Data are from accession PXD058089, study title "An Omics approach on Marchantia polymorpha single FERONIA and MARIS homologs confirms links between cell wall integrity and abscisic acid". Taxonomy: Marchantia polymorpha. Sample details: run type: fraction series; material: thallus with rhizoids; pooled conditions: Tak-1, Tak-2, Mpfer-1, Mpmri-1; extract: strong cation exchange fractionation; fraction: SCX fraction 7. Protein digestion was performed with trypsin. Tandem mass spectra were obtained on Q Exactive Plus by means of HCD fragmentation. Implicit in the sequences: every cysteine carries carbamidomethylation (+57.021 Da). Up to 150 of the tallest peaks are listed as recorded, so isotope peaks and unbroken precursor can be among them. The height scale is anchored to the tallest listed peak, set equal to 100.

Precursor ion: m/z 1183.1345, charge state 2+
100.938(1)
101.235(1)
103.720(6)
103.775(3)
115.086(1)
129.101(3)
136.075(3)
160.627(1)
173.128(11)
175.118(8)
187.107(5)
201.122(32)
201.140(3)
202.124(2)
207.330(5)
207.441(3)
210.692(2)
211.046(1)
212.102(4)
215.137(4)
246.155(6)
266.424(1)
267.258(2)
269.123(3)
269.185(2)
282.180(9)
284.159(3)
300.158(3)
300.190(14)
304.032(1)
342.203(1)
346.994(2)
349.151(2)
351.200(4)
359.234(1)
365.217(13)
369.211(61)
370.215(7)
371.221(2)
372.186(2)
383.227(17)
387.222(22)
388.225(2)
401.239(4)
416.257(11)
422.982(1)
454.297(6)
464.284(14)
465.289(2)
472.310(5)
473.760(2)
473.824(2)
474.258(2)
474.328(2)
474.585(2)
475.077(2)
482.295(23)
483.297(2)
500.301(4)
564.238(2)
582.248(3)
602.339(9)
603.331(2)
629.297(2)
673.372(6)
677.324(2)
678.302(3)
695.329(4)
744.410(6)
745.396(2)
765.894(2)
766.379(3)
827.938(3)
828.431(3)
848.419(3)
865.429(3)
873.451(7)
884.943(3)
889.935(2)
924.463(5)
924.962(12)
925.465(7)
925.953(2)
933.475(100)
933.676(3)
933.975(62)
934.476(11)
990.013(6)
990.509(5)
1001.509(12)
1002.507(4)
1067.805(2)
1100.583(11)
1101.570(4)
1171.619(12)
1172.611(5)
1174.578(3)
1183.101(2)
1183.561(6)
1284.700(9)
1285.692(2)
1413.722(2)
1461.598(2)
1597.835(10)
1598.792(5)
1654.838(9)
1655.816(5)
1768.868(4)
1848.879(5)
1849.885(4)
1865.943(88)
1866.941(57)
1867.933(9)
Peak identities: y(1)+ +R 175.118; y(2)+ +A 246.155; y(3)+ +L 359.234; y(4)+ +G 416.257; y(5)+ +W 602.339; y(6)+ +A 673.372; y(7)+ +A 744.410; y(8)+ +E 873.451; y(9)+ +Q 1001.509; y(10)+ +V 1100.583; y(11)+ +A 1171.619; y(12)+ +L 1284.700; y(13)+ +E 1413.722; y(15)+ +PS 1597.835; y(16)+ +G 1654.838; y(16)++ 827.938; y(17)+ +N 1768.868; y(17)++ 884.943; y(18)+ +P 1865.943; y(18)++ 933.475; y(19)++ +I 990.013; b(2)+ +TV 201.122; b(3)+ +V 300.190; b(4)+ +S 387.222; b(5)+ +I 500.301; y(18)-H2O++ 924.463; y(18)-NH3++ 924.962; b(3)-H2O+ 282.180; b(4)-H2O+ 369.211; b(5)-H2O+ 482.295; a(2)+ 173.128; a(5)+ 472.310; internal VS 187.107; internal PN 212.102; internal PNG 269.123; internal PNGPSE 582.248; b(2)+ M+1 202.124; b(4)-H2O+ M+1 370.215; b(4)-H2O+ M+2 371.221; b(4)+ M+1 388.225; b(5)-H2O+ M+1 483.297; y(18)-NH3++ M+1 925.465; y(18)++ M+1 933.975; y(18)++ M+2 934.476; y(19)++ M+1 990.509; y(9)+ M+1 1002.507; y(18)+ M+1 1866.941; y(18)+ M+2 1867.933
Shortlist:
  TVVSIPNGPSELAVQEAAWGLAR	very strong, 99%
Modified residues: none | Monoisotopic mass: 2364.2438 Da | Mass error: +4.5 ppm | Intensity explained: 77% | Backbone bonds with an ion: 20 of 22 | Residues whose order the peaks leave open: T1-V2, P9-S10